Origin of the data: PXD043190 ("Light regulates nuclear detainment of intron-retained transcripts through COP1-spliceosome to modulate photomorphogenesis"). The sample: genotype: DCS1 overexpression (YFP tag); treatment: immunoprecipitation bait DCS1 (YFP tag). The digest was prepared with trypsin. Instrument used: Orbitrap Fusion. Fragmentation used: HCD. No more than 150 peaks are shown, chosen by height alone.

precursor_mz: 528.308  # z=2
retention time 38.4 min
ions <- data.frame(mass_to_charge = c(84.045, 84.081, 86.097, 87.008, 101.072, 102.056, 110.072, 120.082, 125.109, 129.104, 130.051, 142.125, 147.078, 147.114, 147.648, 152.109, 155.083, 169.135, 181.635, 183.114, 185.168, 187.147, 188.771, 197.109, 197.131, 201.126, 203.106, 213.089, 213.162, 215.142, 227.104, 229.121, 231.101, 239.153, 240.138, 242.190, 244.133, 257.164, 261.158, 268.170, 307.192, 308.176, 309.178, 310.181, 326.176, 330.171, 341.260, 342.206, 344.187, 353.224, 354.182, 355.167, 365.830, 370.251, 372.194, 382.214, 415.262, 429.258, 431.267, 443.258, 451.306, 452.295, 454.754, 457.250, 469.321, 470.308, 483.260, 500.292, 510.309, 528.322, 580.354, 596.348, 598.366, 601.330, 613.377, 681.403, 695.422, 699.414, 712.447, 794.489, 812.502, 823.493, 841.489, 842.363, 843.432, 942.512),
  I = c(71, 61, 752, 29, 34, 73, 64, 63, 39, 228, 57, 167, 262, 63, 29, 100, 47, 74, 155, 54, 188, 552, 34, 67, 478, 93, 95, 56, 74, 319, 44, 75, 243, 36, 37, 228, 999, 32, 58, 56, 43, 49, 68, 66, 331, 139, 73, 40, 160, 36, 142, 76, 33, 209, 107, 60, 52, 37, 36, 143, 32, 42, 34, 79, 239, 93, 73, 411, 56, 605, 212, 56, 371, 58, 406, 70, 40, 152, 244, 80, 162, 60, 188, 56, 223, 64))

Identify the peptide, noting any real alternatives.
LTEVLKQPQ (99%)

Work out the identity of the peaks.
[(84.045, "immonium E-H2O"), (84.081, "immonium K-NH3"), (86.097, "immonium L/I"), (101.072, "immonium Q"), (102.056, "immonium E"), (130.051, "y1-NH3"), (147.078, "y1"), (185.168, "internal VL-CO"), (187.147, "a2"), (197.131, "b2-H2O"), (201.126, "internal EV-CO"), (203.106, "internal TE-CO"), (213.089, "internal TE-H2O"), (213.162, "internal VL"), (215.142, "b2"), (227.104, "y2-NH3"), (229.121, "internal EV"), (231.101, "internal TE"), (242.190, "internal LK"), (244.133, "y2"), (257.164, "internal KQ"), (307.192, "y5++"), (326.176, "b3-H2O"), (330.171, "internal TEV"), (341.260, "internal VLK"), (342.206, "internal EVL"), (344.187, "b3"), (354.182, "y3-H2O"), (355.167, "y3-NH3"), (370.251, "internal LKQ"), (372.194, "y3"), (415.262, "a4"), (443.258, "b4"), (469.321, "internal VLKQ"), (470.308, "internal EVLK"), (483.260, "y4-NH3"), (500.292, "y4"), (596.348, "y5-NH3"), (613.377, "y5"), (695.422, "y6-NH3"), (712.447, "y6"), (794.489, "b7-H2O"), (812.502, "b7"), (841.489, "y7")]

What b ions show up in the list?
b2, b3, b4 and b7.